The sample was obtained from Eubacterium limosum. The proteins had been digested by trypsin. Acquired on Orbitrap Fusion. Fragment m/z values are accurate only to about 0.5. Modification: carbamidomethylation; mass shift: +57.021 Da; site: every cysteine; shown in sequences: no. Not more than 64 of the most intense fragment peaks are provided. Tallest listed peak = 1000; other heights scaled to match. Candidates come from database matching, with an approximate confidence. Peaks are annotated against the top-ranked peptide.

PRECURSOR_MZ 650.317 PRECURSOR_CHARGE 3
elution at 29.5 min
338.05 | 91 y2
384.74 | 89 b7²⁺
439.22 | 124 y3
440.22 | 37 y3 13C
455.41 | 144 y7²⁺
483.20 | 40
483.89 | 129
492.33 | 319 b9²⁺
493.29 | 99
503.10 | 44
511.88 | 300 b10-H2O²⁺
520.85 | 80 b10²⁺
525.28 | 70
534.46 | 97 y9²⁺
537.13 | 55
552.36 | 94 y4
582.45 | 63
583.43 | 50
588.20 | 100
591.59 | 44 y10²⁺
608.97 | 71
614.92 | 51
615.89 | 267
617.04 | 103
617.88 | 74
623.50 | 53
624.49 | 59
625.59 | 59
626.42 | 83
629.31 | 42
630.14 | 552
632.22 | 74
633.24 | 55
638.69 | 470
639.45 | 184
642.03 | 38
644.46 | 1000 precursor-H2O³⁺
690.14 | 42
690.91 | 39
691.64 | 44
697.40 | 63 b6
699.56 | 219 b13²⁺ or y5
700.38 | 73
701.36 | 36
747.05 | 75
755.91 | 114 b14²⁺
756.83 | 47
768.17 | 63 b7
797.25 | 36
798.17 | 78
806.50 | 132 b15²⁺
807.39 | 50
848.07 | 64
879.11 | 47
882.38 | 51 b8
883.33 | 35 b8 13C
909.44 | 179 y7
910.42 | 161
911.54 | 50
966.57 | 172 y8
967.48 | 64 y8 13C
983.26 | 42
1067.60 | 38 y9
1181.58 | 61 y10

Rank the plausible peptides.
HVDACNANTGPIFLTYR - confident, 99%

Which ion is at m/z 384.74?
m/z 384.74 = b7²⁺; the first 7 residues (HVDACNA), charge 2+.